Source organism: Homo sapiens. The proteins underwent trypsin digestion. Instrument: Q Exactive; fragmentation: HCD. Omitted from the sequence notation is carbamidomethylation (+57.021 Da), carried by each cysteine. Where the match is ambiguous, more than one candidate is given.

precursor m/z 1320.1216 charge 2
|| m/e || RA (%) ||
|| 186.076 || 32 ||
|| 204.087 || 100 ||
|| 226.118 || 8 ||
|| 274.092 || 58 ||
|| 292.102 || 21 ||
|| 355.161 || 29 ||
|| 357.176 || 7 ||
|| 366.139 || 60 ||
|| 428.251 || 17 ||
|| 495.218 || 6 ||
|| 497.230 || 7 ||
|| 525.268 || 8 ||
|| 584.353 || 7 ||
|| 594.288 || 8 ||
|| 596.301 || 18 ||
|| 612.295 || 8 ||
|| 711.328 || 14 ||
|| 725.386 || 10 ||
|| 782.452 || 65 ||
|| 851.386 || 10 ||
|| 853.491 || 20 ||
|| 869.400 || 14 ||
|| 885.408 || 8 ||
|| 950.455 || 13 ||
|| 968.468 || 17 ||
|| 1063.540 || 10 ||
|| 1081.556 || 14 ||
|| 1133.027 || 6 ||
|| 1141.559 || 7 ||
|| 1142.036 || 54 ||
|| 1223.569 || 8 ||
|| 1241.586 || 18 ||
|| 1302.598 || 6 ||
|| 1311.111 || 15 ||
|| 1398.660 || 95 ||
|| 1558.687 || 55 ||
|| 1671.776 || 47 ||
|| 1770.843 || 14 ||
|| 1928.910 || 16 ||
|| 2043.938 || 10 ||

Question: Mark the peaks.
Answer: 428.251 [y4] | 584.353 [y5] | 782.452 [y7] | 853.491 [y8] | 1398.660 [y12] | 1558.687 [y13] | 1671.776 [y14] | 1770.843 [y15] | 1928.910 [y17] | 2043.938 [y18] | 1142.036 [y21^2] | 357.176 [b4] | 525.268 [b6] | 596.301 [b7] | 711.328 [b8] | 869.400 [b10] | 968.468 [b11] | 1081.556 [b12] | 1241.586 [b13] | 1133.027 [y21-H2O^2] | 851.386 [b10-H2O] | 950.455 [b11-H2O] | 1063.540 [b12-H2O] | 1223.569 [b13-H2O] | 1311.111 [prec-H2O^2] | 226.118 [internal-PQ] | 355.161 [internal-AGEP]

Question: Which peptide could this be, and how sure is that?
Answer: VAGEPAADGTVLCPCCQAPTRPQAL
ID confidence: 0.99
Runners-up: none close

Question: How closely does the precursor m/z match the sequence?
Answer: The calculated m/z equals 1320.1224; accordingly, the error equals -0.6 ppm.